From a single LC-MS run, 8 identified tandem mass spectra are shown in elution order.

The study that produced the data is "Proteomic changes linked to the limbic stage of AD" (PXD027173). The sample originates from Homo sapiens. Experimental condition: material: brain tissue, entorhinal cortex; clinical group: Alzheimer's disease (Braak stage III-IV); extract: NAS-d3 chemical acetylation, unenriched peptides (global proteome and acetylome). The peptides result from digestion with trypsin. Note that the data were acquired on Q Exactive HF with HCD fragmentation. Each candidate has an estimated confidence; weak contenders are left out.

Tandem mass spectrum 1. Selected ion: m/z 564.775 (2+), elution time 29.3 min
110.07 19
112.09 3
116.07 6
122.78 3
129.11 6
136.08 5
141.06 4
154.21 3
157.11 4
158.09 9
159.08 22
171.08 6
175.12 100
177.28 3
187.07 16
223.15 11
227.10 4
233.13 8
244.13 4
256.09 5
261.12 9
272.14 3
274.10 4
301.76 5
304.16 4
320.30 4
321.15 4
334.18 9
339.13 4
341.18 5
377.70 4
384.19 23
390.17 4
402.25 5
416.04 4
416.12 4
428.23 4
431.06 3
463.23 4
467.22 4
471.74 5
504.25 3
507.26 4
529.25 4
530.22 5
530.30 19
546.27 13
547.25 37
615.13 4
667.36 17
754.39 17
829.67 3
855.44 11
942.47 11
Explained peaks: 110.07: immonium H, 112.09: immonium R-NH3, 157.11: y1-H2O+, 158.09: y1-NH3+, 159.08: a2+, 175.12: y1+, 187.07: b2+, 256.09: b3-H2O+, 274.10: b3+, 334.18: y5++, 377.70: y6++, 402.25: y3+, 428.23: y7++, 463.23: y8-NH3++, 471.74: y8++, 507.26: y9++, 530.30: y4+, 667.36: y5+, 754.39: y6+, 855.44: y7+, 942.47: y8+
Possible peptides:
1) DASTSHQNLR - almost certain
Matched intensity: 58%; Bonds covered: 8 of 9; From protein: Fibronectin type III and SPRY domain-containing protein 1 (FSD1, Q9BTV5); Residues: 273-282; Observed mass: 1127.535 Da; Cleavage: one end was not made by the enzyme

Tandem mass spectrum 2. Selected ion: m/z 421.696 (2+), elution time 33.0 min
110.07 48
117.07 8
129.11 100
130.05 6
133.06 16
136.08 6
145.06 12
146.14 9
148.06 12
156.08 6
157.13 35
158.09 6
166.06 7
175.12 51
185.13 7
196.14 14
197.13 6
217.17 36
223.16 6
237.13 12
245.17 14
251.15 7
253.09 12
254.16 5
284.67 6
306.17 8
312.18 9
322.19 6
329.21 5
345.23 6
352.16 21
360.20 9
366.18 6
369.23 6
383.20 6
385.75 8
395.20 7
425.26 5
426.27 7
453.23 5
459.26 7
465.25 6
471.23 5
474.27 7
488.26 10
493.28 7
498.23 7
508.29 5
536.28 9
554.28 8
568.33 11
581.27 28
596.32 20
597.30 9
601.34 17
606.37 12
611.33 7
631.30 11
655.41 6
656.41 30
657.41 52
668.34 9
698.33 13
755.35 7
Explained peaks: 117.07: a2+, 145.06: b2+, 158.09: y1-NH3+, 175.12: y1+, 322.19: y2+, 453.23: y3+, 554.28: y4+, 698.33: y6+, 755.35: y7+
Possible peptides:
1) SGGSTMFR - highly likely
Matched intensity: 13%; Bonds covered: 6 of 7; Observed mass: 841.377 Da; Cleavage: one end was not made by the enzyme

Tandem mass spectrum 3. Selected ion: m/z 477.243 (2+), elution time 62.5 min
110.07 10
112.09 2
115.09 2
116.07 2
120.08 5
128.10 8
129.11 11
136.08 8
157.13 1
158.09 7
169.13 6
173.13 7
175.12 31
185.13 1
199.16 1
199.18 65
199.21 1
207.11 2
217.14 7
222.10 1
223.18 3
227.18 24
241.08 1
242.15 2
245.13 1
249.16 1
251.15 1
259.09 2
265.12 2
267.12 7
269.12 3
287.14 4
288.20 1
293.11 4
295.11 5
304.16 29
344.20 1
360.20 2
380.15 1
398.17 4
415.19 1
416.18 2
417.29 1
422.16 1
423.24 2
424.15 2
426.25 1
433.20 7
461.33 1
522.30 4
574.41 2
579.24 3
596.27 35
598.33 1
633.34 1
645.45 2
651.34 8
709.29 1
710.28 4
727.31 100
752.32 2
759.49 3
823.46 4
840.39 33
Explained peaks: 112.09: immonium R-NH3, 136.08: immonium Y, 158.09: y1-NH3+, 175.12: y1+, 199.18: a2+, 217.14: int. LM-CO, 227.18: b2+, 241.08: int. EE-H2O, 245.13: int. LM, 259.09: int. EE, 265.12: int. YE-CO, 267.12: int. MY-CO, 287.14: y2-NH3+, 293.11: int. YE, 295.11: int. MY, 304.16: y2+, 415.19: y3-H2O+, 416.18: y3-NH3+, 422.16: int. YEE, 424.15: int. MYE, 433.20: y3+, 579.24: y4-NH3+, 596.27: y4+, 709.29: y5-H2O+, 710.28: y5-NH3+, 727.31: y5+, 840.39: y6+
Possible peptides:
1) ILMYEER - almost certain
Matched intensity: 78%; Bonds covered: 6 of 6; From protein: Dual specificity mitogen-activated protein kinase kinase 4 (MAP2K4, P45985); Residues: 367-373; Observed mass: 952.471 Da; Cleavage: one end was not made by the enzyme

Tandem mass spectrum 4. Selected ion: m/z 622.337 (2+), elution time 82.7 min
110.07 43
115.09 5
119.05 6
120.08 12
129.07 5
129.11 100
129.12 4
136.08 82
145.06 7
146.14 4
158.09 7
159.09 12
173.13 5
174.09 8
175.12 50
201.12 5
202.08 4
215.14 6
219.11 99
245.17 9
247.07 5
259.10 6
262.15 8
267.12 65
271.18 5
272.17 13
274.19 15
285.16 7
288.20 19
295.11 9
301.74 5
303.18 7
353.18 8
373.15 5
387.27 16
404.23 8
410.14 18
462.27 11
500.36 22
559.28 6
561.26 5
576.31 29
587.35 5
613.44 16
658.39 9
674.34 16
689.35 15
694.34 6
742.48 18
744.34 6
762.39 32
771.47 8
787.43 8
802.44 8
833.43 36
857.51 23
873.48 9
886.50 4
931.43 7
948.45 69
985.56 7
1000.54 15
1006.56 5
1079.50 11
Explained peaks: 145.06: b2+, 158.09: y1-NH3+, 175.12: y1+, 259.10: b3+, 271.18: y2-NH3+, 288.20: y2+, 387.27: y3+, 500.36: y4+, 613.44: y5+, 742.48: y6+, 857.51: y7+, 985.56: y8+
Possible peptides:
1) SGNQDEILVIR - almost certain
Matched intensity: 18%; Bonds covered: 9 of 10; From protein: Dynamin-1 (DNM1, Q05193); Residues: 512-522; Observed mass: 1242.659 Da; Cleavage: one end was not made by the enzyme

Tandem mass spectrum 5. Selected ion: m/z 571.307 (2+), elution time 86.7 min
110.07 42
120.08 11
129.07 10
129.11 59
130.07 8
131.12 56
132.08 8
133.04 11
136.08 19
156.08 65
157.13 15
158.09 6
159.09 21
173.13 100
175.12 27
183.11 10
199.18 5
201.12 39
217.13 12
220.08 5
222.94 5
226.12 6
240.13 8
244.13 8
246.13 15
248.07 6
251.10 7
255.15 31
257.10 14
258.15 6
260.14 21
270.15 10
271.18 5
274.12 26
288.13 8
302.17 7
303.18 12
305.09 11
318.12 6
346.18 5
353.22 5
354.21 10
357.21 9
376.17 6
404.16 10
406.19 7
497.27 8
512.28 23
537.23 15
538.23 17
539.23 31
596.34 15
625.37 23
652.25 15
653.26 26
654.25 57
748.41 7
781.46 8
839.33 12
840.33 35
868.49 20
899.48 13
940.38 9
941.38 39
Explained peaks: 110.07: immonium H, 133.04: immonium C(cam), 156.08: y1+, 226.12: int. SGV-H2O, 240.13: int. GTV-H2O, 244.13: int. SGV, 246.13: a2+, 255.15: y2+, 258.15: int. GTV, 274.12: b2+, 305.09: int. C(cam)SG, 354.21: y3+, 357.21: int. SGVL, 404.16: int. C(cam)SGV, 512.28: y5+, 625.37: y6+, 781.46: y8+, 868.49: y9+
Possible peptides:
1) LC(cam)SGVLGTVVH - almost certain
Matched intensity: 28%; Bonds covered: 7 of 10; From protein: Mitochondrial carrier homolog 2 (MTCH2, Q9Y6C9); Residues: 78-88; Observed mass: 1140.599 Da; Cleavage: one end was not made by the enzyme

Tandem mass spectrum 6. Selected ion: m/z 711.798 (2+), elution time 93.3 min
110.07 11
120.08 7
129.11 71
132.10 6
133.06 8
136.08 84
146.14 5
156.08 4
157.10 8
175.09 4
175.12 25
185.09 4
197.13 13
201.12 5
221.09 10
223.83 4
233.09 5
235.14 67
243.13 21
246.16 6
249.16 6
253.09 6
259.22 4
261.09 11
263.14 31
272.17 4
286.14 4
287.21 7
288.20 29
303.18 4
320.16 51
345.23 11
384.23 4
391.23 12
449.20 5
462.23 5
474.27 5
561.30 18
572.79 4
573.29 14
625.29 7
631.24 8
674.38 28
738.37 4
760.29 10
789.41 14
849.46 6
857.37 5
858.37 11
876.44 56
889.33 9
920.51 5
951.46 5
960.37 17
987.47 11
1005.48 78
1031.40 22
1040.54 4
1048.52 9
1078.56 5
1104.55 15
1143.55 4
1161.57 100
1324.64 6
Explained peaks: 110.07: immonium H, 132.10: y1+, 136.08: immonium Y, 243.13: y2-H2O+, 253.09: b2+, 631.24: b5+, 760.29: b6+, 889.33: b7+, 960.37: b8+, 1031.40: b9+
Possible peptides:
1) DHSYQEEAAMEL - highly likely
Matched intensity: 19%; Bonds covered: 7 of 11; From protein: Myelin-oligodendrocyte glycoprotein (MOG, Q16653); Residues: 131-142; Observed mass: 1421.581 Da; Cleavage: one end was not made by the enzyme

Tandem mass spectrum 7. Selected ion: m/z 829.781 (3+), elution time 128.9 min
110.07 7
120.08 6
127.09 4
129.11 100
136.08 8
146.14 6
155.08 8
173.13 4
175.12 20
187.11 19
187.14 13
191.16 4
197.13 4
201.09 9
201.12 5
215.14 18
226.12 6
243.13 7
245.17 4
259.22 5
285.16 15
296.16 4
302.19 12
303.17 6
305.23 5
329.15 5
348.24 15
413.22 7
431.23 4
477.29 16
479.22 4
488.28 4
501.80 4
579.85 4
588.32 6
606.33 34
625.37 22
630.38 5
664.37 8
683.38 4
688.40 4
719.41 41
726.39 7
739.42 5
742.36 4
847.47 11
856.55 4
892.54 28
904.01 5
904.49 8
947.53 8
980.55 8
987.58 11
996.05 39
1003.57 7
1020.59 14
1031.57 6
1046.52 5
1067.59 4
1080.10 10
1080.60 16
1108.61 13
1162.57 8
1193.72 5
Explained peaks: 175.12: y1+, 226.12: int. GPA, 329.15: b4+, 479.22: b6-H2O+, 606.33: int. PPSPIN, 625.37: y11++, 739.42: y13++, 847.47: y15++, 904.01: y16++, 947.53: y17++, 980.55: y9+, 996.05: y18++, 1031.57: y19++, 1080.10: y20++, 1080.60: y20++ isotope, 1108.61: y21++
Possible peptides:
1) N(deam)GVGPAPSLSELDLRPPSPINLSR - highly likely
Matched intensity: 30%; Bonds covered: 11 of 23; From protein: Proline-rich transmembrane protein 3 (PRRT3, Q5FWE3); Residues: 791-814; Observed mass: 2486.321 Da

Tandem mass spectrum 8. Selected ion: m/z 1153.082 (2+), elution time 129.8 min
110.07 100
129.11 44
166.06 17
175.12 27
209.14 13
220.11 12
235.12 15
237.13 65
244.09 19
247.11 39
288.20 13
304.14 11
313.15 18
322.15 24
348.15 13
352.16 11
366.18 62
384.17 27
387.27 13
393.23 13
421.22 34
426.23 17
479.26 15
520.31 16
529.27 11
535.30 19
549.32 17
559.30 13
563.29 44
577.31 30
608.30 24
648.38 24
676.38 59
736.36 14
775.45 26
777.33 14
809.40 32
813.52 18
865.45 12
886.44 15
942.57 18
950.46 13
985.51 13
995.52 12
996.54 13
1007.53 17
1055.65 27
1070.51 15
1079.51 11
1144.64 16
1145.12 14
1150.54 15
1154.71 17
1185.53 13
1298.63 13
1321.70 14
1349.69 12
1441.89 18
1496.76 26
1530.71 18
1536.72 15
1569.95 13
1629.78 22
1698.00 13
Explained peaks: 110.07: immonium H, 247.11: y2+, 304.14: int. PSH-H2O, 313.15: int. PTN, 322.15: int. PSH, 384.17: y3+, 421.22: int. PSHV, 426.23: int. PTNL, 549.32: a6+, 559.30: b6-H2O+, 563.29: int. PTNLH, 577.31: b6+, 648.38: a7+, 676.38: b7+, 775.45: b8+, 809.40: y7+, 1007.53: b10+, 1070.51: y9+, 1185.53: y10+, 1298.63: y11+, 1321.70: a13+, 1349.69: b13+, 1496.76: b14+, 1530.71: y13+, 1629.78: y14+
Possible peptides:
1) AALPSHVVTMLDNFPTNLHPM - almost certain
Matched intensity: 48%; Bonds covered: 10 of 20; From protein: Citrate synthase, mitochondrial (CS, O75390); Residues: 145-165; Observed mass: 2304.149 Da; Cleavage: one end was not made by the enzyme